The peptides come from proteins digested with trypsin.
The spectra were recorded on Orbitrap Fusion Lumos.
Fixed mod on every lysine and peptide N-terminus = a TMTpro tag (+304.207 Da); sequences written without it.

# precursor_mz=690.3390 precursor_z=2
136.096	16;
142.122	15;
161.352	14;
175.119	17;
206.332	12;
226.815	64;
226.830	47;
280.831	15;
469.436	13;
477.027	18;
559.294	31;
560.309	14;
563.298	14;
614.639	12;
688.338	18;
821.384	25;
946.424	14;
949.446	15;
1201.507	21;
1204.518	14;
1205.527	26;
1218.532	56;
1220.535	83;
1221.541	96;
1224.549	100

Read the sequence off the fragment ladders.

The precursor ion at m/z 690.3390 carries charge 2+, so its neutral mass is 1378.663 Da.

y series, read from the C-terminus, beginning at water plus a proton (19.018):
y1 175.119: +156.101 = R
y? 559.294: +384.175 = an unread stretch
y? 688.338: +129.044 = E
y? 946.424: +258.086 = tentatively E + E
Interval from the last y ion to the full peptide (MH+): 433.25 = E with the terminal +304.21

We read the b series from the N-terminus, starting from a proton (1.007):
b2 563.298: +562.291 = tentatively E + E, after taking off the terminal +304.21
b4 821.384: +258.086 = tentatively E + E
b5 949.446: +128.062 = Q
From the last b ion to the whole peptide (MH+, less water): 412.21 = an unread stretch

Between the cleavages of b 563.298 and y 946.424, by the precursor mass: 129.04 = E
Between the cleavages of b 563.298 and y 688.338, by the precursor mass: 129.04 = E
Between the cleavages of b 949.446 and y 175.119, by the precursor mass: 256.11 = tentatively Q + Q

Combined: EEEEQ[256.11 Da]R. These steps give only the mass of each gap.

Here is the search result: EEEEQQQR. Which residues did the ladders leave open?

- QQ: calculated 256.117, observed 256.11
Peptide mass: 1378.665 Da (calculated).

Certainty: firm, 99%
Marked peaks: y4 = 559.294; b4 = 821.384; y5 = 688.338; y1 = 175.119; b5 = 949.446; y7 = 946.424; b2 = 563.298